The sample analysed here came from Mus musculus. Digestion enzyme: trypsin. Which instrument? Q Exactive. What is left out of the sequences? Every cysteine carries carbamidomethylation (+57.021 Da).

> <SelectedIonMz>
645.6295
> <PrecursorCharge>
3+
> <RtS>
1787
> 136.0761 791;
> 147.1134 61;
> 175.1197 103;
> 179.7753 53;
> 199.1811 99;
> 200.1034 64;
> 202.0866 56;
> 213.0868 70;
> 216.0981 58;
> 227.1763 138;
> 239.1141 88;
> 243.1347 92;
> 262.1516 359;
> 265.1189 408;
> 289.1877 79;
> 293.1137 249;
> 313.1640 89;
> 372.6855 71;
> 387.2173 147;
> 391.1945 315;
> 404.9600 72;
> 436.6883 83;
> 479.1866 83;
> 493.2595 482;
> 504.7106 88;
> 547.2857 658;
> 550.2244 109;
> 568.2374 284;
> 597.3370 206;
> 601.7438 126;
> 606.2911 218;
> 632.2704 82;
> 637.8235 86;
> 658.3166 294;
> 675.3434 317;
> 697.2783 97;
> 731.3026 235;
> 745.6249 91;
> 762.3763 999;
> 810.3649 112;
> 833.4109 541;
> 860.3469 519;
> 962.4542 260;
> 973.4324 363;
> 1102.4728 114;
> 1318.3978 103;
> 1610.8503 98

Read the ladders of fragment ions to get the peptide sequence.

Precursor at m/z 645.6295 and 3+, hence neutral mass 1933.867 Da.

Starting from water plus a proton (19.018), the y series reads from the C-terminus:
y1 175.1197: +156.1019 = R
y2 262.1516: +87.0319 = S
y3 391.1945: +129.0429 = E
y(n) 547.2857: +156.0912 = a gap that could be R, or G + V
y(n) 675.3434: +128.0577 = Q
y(n) 762.3763: +87.0329 = S
y(n) 833.4109: +71.0346 = A
y(n) 962.4542: +129.0433 = E
How far from the last y ion to MH+? 972.42 = residues left unassigned

The b ladder begins at 1.007 (a proton) and is read from the N-terminus:
b2 293.1137: +292.1064 = a gap that could be E + Y
b(n) 731.3026: +438.1889 = residues left unassigned
b(n) 860.3469: +129.0443 = E
b(n) 973.4324: +113.0855 = L/I
b(n) 1102.4728: +129.0404 = E

What the steps support is <292.1064><438.1889>ELEASQ<156.0912>ESR; they leave the rest open. Read L as L or I.

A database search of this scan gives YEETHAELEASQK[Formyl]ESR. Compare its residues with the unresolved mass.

Gap 292.1064 -> YE (292.106)
Gap 438.1889 -> ETHA (438.186)
Gap 156.0912 -> K[Formyl] (156.090)
The peptide's calculated mass is 1933.865 Da.

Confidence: 0.90
Annotation:
| m/z | ion |
|---|---|
| 136.0761 | Imm-Y |
| 175.1197 | y1 |
| 216.0981 | int SQ |
| 239.1141 | int TH |
| 243.1347 | int EL |
| 262.1516 | y2 |
| 265.1189 | a2 |
| 293.1137 | b2 |
| 372.6855 | y6-H2O^2+ |
| 391.1945 | y3 |
| 547.2857 | y4 |
| 658.3166 | y5-NH3 |
| 675.3434 | y5 |
| 731.3026 | b6 |
| 762.3763 | y6 |
| 833.4109 | y7 |
| 860.3469 | b7 |
| 962.4542 | y8 |
| 973.4324 | b8 |
| 1102.4728 | b9 |